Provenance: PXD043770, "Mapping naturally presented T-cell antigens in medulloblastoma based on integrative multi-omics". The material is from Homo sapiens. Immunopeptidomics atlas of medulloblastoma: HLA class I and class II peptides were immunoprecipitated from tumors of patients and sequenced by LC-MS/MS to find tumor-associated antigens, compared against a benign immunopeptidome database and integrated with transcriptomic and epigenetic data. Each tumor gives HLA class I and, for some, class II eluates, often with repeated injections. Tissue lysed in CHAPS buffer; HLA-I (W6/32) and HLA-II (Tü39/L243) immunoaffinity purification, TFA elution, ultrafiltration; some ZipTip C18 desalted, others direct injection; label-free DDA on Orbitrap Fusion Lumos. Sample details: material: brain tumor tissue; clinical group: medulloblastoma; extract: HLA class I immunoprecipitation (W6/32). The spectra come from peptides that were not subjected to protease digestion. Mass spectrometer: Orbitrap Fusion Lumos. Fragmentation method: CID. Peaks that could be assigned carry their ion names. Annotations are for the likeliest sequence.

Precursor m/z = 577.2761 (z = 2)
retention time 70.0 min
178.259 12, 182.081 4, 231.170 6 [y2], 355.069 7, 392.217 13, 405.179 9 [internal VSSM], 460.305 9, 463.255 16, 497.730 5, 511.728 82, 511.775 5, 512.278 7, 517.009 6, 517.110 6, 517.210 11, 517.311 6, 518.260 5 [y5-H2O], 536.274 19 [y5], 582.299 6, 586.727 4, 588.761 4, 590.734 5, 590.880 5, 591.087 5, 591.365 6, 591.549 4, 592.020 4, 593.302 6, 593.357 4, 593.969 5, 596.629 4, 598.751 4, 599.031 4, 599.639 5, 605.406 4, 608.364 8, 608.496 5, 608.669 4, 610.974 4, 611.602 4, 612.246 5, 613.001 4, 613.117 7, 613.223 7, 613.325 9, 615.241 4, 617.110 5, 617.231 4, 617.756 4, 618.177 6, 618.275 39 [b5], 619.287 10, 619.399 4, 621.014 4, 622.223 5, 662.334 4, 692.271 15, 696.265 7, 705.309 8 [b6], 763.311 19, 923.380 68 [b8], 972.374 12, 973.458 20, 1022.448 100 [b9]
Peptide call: YPEEVSSMVL, probable, 90%
Calculated monoisotopic mass: 1152.5373 Da; Precursor error: +0.3 ppm; Explained intensity: 36%; Protein's organism: Homo sapiens; Order not shown by the fragments: Y1-V5, S7-M8